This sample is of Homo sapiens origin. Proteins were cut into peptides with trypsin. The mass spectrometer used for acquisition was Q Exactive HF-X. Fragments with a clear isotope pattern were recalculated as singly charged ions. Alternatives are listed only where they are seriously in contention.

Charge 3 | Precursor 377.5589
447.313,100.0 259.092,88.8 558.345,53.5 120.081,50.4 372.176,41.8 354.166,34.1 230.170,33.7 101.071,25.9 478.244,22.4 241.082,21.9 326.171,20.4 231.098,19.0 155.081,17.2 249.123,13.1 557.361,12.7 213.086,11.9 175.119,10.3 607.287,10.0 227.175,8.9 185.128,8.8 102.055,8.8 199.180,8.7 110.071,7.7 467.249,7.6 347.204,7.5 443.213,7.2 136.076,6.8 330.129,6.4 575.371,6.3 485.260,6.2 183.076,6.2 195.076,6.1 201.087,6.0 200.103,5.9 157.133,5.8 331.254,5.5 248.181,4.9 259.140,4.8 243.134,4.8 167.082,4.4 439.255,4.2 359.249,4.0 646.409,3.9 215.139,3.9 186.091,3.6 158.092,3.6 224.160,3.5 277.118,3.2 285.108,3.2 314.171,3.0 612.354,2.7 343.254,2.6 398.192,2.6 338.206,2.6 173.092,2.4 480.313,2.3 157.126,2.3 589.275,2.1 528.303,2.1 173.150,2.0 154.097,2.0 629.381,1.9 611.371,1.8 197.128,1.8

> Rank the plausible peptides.
EEILAQAK(+229.16)
Probability: 99%

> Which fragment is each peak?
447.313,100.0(y2+) 259.092,88.8(b2+) 558.345,53.5(y3-NH3+) 120.081,50.4(none) 372.176,41.8(b3+) 354.166,34.1(b3-H2O+) 230.170,33.7(cleaved tag) 101.071,25.9(Q immonium) 478.244,22.4(none) 241.082,21.9(b2-H2O+) 326.171,20.4(none) 231.098,19.0(a2+) 155.081,17.2(none) 249.123,13.1(none) 557.361,12.7(y3-H2O+) 213.086,11.9(none) 175.119,10.3(none) 607.287,10.0(none) 227.175,8.9(int. IL) 185.128,8.8(int. LA) 102.055,8.8(a1+) 199.180,8.7(int. IL-CO) 110.071,7.7(none) 467.249,7.6(b4-H2O+) 347.204,7.5(none) 443.213,7.2(none) 136.076,6.8(none) 330.129,6.4(none) 575.371,6.3(y3+) 485.260,6.2(b4+) 183.076,6.2(none) 195.076,6.1(none) 201.087,6.0(none) 200.103,5.9(int. AQ) 157.133,5.8(int. LA-CO) 331.254,5.5(none) 248.181,4.9(none) 259.140,4.8(none) 243.134,4.8(int. EI) 167.082,4.4(none) 439.255,4.2(none) 359.249,4.0(y1-NH3+) 646.409,3.9(y4+) 215.139,3.9(int. EI-CO) 186.091,3.6(none) 158.092,3.6(none) 224.160,3.5(y2++) 277.118,3.2(none) 285.108,3.2(none) 314.171,3.0(none) 612.354,2.7(none) 343.254,2.6(none) 398.192,2.6(none) 338.206,2.6(none) 173.092,2.4(none) 480.313,2.3(none) 157.126,2.3(none) 589.275,2.1(none) 528.303,2.1(none) 173.150,2.0(none) 154.097,2.0(none) 629.381,1.9(y4-NH3+) 611.371,1.8(none) 197.128,1.8(none)